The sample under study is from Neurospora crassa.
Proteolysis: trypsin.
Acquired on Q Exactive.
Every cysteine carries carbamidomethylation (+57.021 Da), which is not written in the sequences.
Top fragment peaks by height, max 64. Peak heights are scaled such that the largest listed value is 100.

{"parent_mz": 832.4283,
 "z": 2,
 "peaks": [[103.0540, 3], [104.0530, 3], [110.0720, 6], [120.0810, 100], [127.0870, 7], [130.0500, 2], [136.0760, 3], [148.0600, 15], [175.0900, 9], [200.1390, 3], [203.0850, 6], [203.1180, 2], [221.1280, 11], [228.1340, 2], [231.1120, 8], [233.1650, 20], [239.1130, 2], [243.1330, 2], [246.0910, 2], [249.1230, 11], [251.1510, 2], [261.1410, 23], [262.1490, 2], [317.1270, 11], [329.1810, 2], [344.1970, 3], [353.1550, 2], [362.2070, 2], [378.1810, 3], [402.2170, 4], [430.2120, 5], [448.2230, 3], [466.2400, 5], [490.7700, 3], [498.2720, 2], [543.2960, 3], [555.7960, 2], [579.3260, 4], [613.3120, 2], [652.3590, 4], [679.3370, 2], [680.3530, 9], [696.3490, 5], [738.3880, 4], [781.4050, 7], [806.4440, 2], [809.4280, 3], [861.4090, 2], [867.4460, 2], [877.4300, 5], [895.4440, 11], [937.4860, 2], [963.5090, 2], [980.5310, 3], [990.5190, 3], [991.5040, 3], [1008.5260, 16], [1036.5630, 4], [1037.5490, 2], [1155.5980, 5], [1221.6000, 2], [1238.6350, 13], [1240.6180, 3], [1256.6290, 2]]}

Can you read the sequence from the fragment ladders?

The precursor sits at m/z 832.4283 with charge 2+, so the neutral mass is 1662.842 Da.

b ladder, starting at 1.007 for a proton, read from the N-terminus:
b2 203.0850: +202.0777 = maybe A + M, or D + S, or T + T; order not shown
b3 317.1270: +114.0420 = N
b4 430.2120: +113.0850 = L/I
b5 543.2960: +113.0840 = L/I
b6 680.3530: +137.0570 = H
b7 781.4050: +101.0520 = T
b8 895.4440: +114.0390 = N
b9 1008.5260: +113.0820 = L/I
b10 1155.5980: +147.0720 = F
b11 1256.6290: +101.0310 = T
The whole peptide (MH+ - H2O) lies 389.21 above the last b ion, matching an open gap

Sequence with mass gaps: (202.0777 Da)NLLHTNLFT(389.21 Da). Read L as L or I.

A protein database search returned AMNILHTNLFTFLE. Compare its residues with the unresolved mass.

Gap 202.0777 -> AM (202.078)
Gap 389.21 -> FLE (389.195)
The whole peptide comes to 1662.844 Da, against 1662.842 measured.

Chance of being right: 0.99
Fragment assignments: imm M at 104.05, imm H at 110.07, imm F at 120.08, y1-H2O at 130.05, y1 at 148.06, a2 at 175.09, internal-NI-CO at 200.14, b2 at 203.09, internal-FT-CO at 221.13, internal-NI at 228.13, internal-FT-H2O at 231.11, internal-HT at 239.11, y2-H2O at 243.13, internal-MN at 246.09, internal-FT at 249.12, internal-LH at 251.15, y2 at 261.14, b3 at 317.13, internal-TNL at 329.18, internal-LFT-H2O at 344.20, internal-HTN at 353.16, internal-LFT at 362.21, a4 at 402.22, b4 at 430.21, b8²⁺ at 448.22, internal-LHTN at 466.24, b5 at 543.30, a6 at 652.36, b6 at 680.35, b7 at 781.41, a8 at 867.45, b8-H2O at 877.43, b8 at 895.44, a9 at 980.53, b9-H2O at 990.52, b9-NH3 at 991.50, b9 at 1008.53, b10 at 1155.60, b11-H2O at 1238.64, b11 at 1256.63